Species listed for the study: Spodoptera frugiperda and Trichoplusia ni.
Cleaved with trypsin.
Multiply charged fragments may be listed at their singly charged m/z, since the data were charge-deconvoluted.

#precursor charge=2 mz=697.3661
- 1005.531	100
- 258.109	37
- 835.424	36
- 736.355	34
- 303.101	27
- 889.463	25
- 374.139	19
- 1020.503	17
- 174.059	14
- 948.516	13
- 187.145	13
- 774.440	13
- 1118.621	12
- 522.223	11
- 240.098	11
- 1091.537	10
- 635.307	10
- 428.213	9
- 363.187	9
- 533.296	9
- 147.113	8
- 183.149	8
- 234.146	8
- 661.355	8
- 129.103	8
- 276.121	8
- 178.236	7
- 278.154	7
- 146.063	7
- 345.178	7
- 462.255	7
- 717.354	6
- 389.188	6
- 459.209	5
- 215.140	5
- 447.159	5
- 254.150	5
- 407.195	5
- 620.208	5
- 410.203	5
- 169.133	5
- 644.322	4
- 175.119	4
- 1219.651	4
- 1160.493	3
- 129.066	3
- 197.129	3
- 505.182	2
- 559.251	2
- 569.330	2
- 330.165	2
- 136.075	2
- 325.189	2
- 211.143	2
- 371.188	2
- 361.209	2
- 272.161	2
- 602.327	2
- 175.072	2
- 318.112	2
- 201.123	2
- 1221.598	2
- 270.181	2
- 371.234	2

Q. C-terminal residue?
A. Lysine, symbol K.

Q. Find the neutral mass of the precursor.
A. The neutral mass is 1392.718 Da, from (m/z − 1.00728) × 2.

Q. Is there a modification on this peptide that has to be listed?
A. No, there is none to report.

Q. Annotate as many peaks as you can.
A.
* 147.113 = y1 +K
* 278.154 = y2 +M
* 407.195 = y3 +E
* 522.223 = y4 +D
* 635.307 = y5 +L
* 736.355 = y6 +T
* 835.424 = y7 +V
* 948.516 = y8 +L
* 1005.531 = y9 +G
* 1118.621 = y10 +I
* 1219.651 = y11 +T
* 175.072 = b2 +SS
* 276.121 = b3 +T
* 129.103 = y1-H2O
* 389.188 = y3-H2O
* 258.109 = b3-H2O
* 428.213 = b5-H2O
* 187.145 = int(TI-CO)
* 197.129 = int(TI-H2O)
* 201.123 = int(VT)
* 215.140 = int(TI)
* 254.150 = int(TIG-H2O)
* 270.181 = int(GLV)
* 272.161 = int(TIG)
* 330.165 = int(TLD)
* 459.209 = int(TLDE)

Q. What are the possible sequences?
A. SSTIGLVTLDEMK
Confidence in the match: 99%
Close rivals: none

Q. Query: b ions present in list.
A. b2 and b3.

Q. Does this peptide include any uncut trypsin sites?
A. No missed sites.

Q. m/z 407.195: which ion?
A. m/z 407.195 = y3; the last 3 residues (EMK), charge 1+.